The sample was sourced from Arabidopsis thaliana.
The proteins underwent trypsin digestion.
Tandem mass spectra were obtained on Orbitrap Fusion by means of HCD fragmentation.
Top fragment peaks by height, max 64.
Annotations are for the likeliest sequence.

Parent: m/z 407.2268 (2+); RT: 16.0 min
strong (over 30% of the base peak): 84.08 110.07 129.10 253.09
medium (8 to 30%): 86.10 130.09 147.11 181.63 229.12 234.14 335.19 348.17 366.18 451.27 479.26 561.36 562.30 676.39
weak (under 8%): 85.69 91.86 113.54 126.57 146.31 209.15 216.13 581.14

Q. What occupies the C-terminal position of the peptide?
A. Residue: lysine (K).

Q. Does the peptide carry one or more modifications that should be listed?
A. No, none to report.

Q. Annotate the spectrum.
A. K-NH3 immonium = 84.08, L/I immonium = 86.10, H immonium = 110.07, y1-H2O = 129.10, y1-NH3 = 130.09, y1 = 147.11, y2-H2O = 216.13, int DL = 229.12, y2 = 234.14, b2 = 253.09, y3 = 335.19, b3-H2O = 348.17, b3 = 366.18, a4 = 451.27, b4 = 479.26, y5 = 561.36, b5-H2O = 562.30, y6 = 676.39

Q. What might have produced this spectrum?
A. HDLITSK
Reliability: 99%
Next best: none